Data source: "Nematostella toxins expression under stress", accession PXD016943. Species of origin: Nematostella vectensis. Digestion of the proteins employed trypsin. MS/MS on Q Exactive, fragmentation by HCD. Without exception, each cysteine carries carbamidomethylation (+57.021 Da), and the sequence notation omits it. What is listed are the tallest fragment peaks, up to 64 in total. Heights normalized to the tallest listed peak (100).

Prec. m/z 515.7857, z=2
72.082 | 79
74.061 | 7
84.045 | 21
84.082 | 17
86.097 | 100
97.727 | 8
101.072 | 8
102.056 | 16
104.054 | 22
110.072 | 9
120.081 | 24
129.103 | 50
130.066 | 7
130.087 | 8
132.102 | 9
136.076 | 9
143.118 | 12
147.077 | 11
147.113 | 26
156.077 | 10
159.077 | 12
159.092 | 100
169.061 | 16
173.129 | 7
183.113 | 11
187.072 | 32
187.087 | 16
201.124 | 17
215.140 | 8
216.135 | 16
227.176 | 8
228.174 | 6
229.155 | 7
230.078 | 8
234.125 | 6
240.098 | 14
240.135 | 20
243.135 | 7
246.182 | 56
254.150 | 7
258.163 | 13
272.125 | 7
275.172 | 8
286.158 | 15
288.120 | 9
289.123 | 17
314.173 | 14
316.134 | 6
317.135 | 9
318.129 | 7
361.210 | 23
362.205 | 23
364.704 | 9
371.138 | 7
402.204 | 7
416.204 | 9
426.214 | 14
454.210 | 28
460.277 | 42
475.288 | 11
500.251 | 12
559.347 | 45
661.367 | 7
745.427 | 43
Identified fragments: y1 = 147.113, y2 = 246.182, y3 = 361.210, y4 = 460.277, y5 = 559.347, y6 = 745.427, b2 = 187.072, y1-H2O = 129.103, y1-NH3 = 130.087, y2-H2O = 228.174, y2-NH3 = 229.155, y6-NH3++ = 364.704, b2-H2O = 169.061, b4-H2O = 454.210, a1 = 102.056, a2 = 159.077, int VW-CO = 258.163, int VW = 286.158, int VVD = 314.173, int WVVD = 500.251, imm(V) = 72.082, imm(E-H2O) = 84.045, imm(K-NH3) = 84.082, imm(W) = 159.092
Ranked matches:
1. EGVWVVDVK | 0.99
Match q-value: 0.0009